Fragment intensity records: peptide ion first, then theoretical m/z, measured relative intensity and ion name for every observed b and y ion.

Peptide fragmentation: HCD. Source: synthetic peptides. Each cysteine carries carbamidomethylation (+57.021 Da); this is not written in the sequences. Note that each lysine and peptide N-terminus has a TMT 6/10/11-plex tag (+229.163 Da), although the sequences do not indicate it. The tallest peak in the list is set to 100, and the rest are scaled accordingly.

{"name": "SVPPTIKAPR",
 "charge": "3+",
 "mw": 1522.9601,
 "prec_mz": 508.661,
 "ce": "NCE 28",
 "ms2": [[175.119, 19, "y1"], [272.172, 10, "y2"], [317.202, 11, "b1"], [343.209, 7, "y3"], [407.279, 6, "y5++"], [416.271, 48, "b2"], [554.856, 100, "y8++"], [591.387, 44, "b7++"], [604.390, 19, "y9++"], [626.905, 70, "b8++"], [675.431, 11, "b9++"], [711.424, 9, "b5"]]}

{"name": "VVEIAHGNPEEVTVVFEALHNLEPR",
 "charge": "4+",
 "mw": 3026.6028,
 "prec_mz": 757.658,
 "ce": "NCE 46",
 "ms2": [[175.119, 26, "y1"], [272.172, 100, "y2"], [329.239, 28, "b1"], [383.204, 11, "y6++"], [401.214, 4, "y3"], [409.216, 3, "y10+++"], [428.307, 21, "b2"], [439.768, 19, "b6++"], [468.279, 25, "b7++"], [514.298, 10, "y4"], [525.301, 72, "b8++"], [557.350, 97, "b3"], [573.827, 10, "b9++"], [628.341, 26, "y5"], [638.348, 30, "b10++"], [670.434, 65, "b4"], [702.870, 57, "b11++"], [741.471, 90, "b5"], [752.404, 14, "b12++"], [765.400, 28, "y6"], [802.928, 5, "b13++"], [852.462, 2, "b14++"], [878.484, 19, "y7"], [935.551, 8, "b7"], [949.521, 19, "y8"], [1049.594, 17, "b8"], [1078.564, 13, "y9"], [1225.632, 22, "y10"], [1324.701, 10, "y11"], [1423.769, 3, "y12"], [1524.817, 5, "y13"]]}

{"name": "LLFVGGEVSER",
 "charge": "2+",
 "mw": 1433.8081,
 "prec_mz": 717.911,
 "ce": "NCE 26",
 "ms2": [[175.119, 50, "y1"], [343.254, 100, "b1"], [456.338, 50, "b2"], [490.262, 50, "y4"], [733.348, 50, "y7"], [945.561, 50, "b7"], [979.484, 50, "y9"], [1092.568, 100, "y10"]]}

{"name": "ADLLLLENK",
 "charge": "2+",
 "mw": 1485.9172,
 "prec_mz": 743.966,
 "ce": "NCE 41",
 "ms2": [[301.207, 13, "b1"], [376.276, 19, "y1"], [416.234, 100, "b2"], [490.319, 24, "y2"], [529.318, 55, "b3"], [619.361, 22, "y3"], [642.402, 68, "b4"], [732.445, 23, "y4"], [755.486, 47, "b5"], [845.529, 17, "y5"], [868.570, 15, "b6"], [958.613, 8, "y6"], [997.613, 10, "b7"], [1071.698, 7, "y7"], [1111.656, 3, "b8"], [1186.724, 3, "y8"]]}

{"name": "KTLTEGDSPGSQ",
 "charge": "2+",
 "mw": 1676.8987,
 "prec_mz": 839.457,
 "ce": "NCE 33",
 "ms2": [[147.076, 10, "y1"], [234.108, 15, "y2"], [291.130, 4, "y3"], [388.183, 90, "y4"], [475.215, 17, "y5"], [544.839, 3, "b6++"], [587.428, 8, "b1"], [602.353, 100, "b7++"], [645.869, 43, "b8++"], [647.263, 2, "y7"], [688.476, 3, "b2"], [694.395, 8, "b9++"], [722.906, 26, "b10++"], [766.422, 36, "b11++"], [776.306, 1, "y8"], [801.560, 5, "b3"], [902.608, 5, "b4"], [1031.650, 8, "b5"], [1088.672, 3, "b6"], [1203.698, 24, "b7"], [1290.731, 26, "b8"], [1444.805, 2, "b10"], [1531.837, 1, "b11"]]}

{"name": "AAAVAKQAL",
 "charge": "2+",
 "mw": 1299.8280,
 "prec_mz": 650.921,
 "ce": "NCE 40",
 "ms2": [[301.207, 72, "b1"], [372.244, 68, "b2"], [443.282, 100, "b3"], [485.826, 56, "b6++"], [542.350, 80, "b4"], [549.855, 36, "b7++"], [585.374, 33, "b8++"], [613.387, 52, "b5"], [688.456, 23, "y4"], [759.493, 39, "y5"], [858.561, 16, "y6"], [929.598, 18, "y7"], [1000.635, 22, "y8"]]}

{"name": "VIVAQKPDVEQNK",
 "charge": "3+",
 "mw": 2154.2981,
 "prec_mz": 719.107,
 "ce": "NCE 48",
 "ms2": [[329.239, 100, "b1"], [376.276, 21, "y1"], [442.323, 59, "b2"], [490.319, 14, "y2"], [541.391, 35, "b3"], [549.376, 2, "b6++"], [612.428, 19, "b4"], [618.377, 8, "y3"], [655.416, 5, "b8++"], [740.487, 8, "b5"], [747.420, 6, "y4"], [846.488, 7, "y5"], [961.515, 2, "y6"], [1058.568, 9, "y7"]]}

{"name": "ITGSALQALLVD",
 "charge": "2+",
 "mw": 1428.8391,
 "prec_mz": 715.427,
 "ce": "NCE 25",
 "ms2": [[233.113, 22, "y2"], [346.197, 22, "y3"], [659.393, 22, "b5"], [772.477, 22, "b6"], [900.535, 33, "b7"], [971.572, 100, "b8"], [1084.656, 78, "b9"], [1197.740, 22, "b10"]]}

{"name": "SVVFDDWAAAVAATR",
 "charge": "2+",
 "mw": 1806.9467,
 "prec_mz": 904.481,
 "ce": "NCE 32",
 "ms2": [[175.119, 40, "y1"], [276.167, 9, "y2"], [317.202, 72, "b1"], [347.204, 10, "y3"], [416.271, 100, "b2"], [418.241, 20, "y4"], [515.339, 91, "b3"], [517.309, 12, "y5"], [588.346, 16, "y6"], [659.383, 16, "y7"], [662.407, 28, "b4"], [730.421, 17, "y8"], [777.434, 61, "b5"], [892.461, 89, "b6"], [916.500, 92, "y9"], [1031.527, 44, "y10"], [1078.541, 9, "b7"], [1146.554, 15, "y11"], [1149.578, 9, "b8"], [1220.615, 7, "b9"], [1291.652, 7, "b10"], [1293.622, 28, "y12"], [1390.720, 4, "b11"], [1392.691, 16, "y13"], [1461.758, 2, "b12"], [1491.759, 5, "y14"]]}

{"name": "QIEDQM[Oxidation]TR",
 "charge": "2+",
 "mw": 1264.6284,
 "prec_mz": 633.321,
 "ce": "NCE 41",
 "ms2": [[175.119, 43, "y1"], [276.167, 18, "y2"], [358.229, 58, "b1"], [471.313, 28, "b2"], [551.261, 9, "y4"], [600.355, 35, "b3"], [715.382, 100, "b4"], [843.441, 30, "b5"], [908.414, 2, "y7"]]}